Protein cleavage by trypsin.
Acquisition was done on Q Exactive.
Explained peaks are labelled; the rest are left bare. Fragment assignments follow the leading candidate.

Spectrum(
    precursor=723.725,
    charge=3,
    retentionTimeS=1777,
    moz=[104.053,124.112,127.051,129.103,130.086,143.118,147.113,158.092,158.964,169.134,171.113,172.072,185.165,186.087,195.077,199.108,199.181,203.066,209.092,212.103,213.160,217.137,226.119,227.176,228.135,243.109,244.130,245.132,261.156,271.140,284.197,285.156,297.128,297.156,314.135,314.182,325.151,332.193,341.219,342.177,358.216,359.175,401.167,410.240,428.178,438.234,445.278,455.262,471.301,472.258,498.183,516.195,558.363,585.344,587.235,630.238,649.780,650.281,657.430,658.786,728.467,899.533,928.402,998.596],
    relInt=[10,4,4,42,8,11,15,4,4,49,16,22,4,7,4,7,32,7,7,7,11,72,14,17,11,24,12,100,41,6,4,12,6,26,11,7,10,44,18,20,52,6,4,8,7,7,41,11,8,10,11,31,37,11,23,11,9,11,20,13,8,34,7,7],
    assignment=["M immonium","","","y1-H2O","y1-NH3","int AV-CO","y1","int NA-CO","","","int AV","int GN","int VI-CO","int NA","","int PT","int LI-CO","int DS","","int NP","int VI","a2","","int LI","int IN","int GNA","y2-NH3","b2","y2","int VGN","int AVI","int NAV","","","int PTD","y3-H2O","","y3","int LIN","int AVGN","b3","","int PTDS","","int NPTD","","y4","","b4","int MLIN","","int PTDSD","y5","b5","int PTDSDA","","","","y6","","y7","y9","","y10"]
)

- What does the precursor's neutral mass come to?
  (m/z − 1.00728) × 3 = 2168.153 Da.

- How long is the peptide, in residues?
  Peptide length = 21 residues.

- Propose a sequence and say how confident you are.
  LMLINPTDSDAVGNAVILANK
Probability correct: 0.99
Alternatives: n/a

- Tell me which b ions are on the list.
  b2, b3, b4 and b5.

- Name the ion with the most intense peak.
  You are looking at b2 at m/z 245.132, which corresponds to the first 2 residues (LM), charge 1+.

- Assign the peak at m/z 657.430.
  Ion y6 is the peak at m/z 657.430: the last 6 residues (VILANK), charge 1+.